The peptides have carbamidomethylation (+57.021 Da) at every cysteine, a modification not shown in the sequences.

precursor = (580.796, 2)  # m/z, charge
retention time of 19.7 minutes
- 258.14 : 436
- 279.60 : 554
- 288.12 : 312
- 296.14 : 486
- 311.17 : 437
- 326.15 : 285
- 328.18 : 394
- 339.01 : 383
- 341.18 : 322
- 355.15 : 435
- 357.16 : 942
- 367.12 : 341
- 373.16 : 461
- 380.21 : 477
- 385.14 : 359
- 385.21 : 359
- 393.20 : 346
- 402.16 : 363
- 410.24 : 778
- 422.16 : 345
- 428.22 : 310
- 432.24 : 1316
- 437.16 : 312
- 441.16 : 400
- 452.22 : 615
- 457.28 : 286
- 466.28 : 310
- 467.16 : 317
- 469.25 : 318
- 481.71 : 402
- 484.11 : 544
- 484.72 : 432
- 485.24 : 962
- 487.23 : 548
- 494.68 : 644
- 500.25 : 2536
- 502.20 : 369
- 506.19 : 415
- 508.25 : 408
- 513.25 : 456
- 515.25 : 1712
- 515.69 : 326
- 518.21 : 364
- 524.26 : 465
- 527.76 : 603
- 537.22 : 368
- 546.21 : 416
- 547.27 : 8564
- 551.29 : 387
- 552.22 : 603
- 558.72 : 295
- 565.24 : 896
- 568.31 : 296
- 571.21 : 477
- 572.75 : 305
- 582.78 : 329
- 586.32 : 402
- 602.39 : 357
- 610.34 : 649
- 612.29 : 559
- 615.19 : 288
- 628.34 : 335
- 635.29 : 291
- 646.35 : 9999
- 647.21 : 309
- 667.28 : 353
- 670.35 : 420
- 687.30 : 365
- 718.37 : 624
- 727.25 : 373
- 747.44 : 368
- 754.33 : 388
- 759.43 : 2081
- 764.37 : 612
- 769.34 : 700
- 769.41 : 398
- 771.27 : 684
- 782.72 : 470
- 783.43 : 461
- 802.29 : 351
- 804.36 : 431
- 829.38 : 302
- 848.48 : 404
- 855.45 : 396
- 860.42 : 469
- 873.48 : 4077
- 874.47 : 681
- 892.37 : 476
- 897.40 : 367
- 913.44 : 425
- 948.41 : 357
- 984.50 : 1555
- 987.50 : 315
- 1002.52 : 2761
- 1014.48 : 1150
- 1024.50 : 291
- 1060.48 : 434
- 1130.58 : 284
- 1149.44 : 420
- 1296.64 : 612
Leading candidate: SAENLVN[Deamidated]GVEK
Assignment confidence: very high
PTMs: deamidation on N7 | Share of listed intensity explained: 50% | Taxon: Flavobacterium johnsoniae
Fragment annotation: y(6) (646.35); y(5) (547.27); y(8) (873.48); y(9) (1002.52); y(7) (759.43); b(5) (515.25); y(9)-H2O (984.50); y(4) (432.24); b(10) (1014.48); b(8)-NH3 (769.34); y(7)^2+ (380.21); y(2)-H2O (258.14); y(8)-H2O (855.45); b(4) (402.16); b(4)-NH3 (385.14); internal-LVN[Deamidated]G (385.21); y(6)-H2O (628.34); b(3) (288.12); internal-AENL (428.22)

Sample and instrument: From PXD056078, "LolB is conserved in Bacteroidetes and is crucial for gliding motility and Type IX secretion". Species: Flavobacterium johnsoniae. The protease used was trypsin. Instrument: timsTOF Pro.